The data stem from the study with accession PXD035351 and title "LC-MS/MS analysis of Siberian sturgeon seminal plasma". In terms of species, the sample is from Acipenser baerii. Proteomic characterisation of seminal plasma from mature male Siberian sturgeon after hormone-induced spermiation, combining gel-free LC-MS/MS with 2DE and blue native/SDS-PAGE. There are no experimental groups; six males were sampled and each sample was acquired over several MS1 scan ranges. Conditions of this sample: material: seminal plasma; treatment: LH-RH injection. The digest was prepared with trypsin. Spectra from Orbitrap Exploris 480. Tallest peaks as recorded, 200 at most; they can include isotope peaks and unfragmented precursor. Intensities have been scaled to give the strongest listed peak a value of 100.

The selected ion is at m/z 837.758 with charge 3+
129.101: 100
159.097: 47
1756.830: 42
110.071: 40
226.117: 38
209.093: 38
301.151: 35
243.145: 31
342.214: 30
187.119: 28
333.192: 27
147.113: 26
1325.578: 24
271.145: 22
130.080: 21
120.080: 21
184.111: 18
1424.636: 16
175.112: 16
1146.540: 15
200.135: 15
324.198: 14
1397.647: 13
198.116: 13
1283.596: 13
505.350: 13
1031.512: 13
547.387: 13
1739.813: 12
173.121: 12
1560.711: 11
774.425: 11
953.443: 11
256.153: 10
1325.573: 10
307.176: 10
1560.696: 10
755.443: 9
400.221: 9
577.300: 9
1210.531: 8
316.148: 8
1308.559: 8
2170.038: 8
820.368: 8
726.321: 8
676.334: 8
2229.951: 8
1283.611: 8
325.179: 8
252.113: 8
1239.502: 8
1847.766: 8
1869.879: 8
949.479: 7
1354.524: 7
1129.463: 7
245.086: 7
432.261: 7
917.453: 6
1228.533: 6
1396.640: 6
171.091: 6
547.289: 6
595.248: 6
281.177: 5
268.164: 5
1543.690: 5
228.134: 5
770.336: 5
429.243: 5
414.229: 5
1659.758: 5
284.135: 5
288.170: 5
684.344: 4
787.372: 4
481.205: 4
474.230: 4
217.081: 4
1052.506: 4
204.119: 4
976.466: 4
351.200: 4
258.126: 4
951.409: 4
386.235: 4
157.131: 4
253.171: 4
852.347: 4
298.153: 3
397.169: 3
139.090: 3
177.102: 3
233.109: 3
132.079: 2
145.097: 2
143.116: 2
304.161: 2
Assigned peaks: y1 = 147.113 | y2 = 333.192 | y3 = 432.261 | y4 = 547.289 | y5 = 676.334 | y8 = 1031.512 | y9 = 1146.540 | y10 = 1283.596 | y11 = 1397.647 | y12 = 1560.711 | y13 = 1659.758 | y14 = 1756.830 | y18 = 2170.038 | b2 = 243.145 | b3 = 342.214 | b4 = 429.243 | b7 = 755.443 | y1-H2O = 129.101 | y6-NH3 = 787.372 | y12-NH3 = 1543.690 | y14-NH3 = 1739.813 | b2-NH3 = 226.117 | b3-H2O = 324.198 | int. SVN = 301.151 | int. VSVN = 400.221 | int. PVYNHD = 726.321 | H immonium = 110.071
Possible sequences: {"NKVSVNIPVYNHDNLQEDVWK": "secure"}
Modifications: none; Chemical formula: C112H171N31O35; Share of listed intensity explained: 45%; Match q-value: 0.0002; From protein: Selenoprotein P (EOD39_15625, A0A444V812); Order not fixed by the main ion series: N1-K2, V5-I7, N14-Q16